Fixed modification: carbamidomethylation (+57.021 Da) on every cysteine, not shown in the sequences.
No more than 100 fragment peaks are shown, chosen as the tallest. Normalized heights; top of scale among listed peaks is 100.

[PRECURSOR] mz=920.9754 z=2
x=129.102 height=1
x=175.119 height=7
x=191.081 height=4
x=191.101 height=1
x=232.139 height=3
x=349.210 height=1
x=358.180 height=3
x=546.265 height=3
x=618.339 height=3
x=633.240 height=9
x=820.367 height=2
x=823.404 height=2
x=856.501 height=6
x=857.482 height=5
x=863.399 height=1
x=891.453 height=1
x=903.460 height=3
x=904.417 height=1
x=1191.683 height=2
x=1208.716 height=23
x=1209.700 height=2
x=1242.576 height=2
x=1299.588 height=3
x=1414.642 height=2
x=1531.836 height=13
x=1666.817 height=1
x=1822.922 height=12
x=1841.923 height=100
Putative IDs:
1) GHDAHDGPRPLVLTAER: 60%
Observed mass: 1839.936 Da
Identified fragments:
175.119,y1
633.240,b6
1191.683,y11-NH3
1208.716,y11
1531.836,y14

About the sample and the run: Origin (species): Streptomyces rimosus subsp. rimosus. Enzyme used for proteolysis: trypsin. The measurements were made on Q Exactive HF. The peak lists were processed by MaxQuant, which moves fragments of known charge to their 1+ m/z.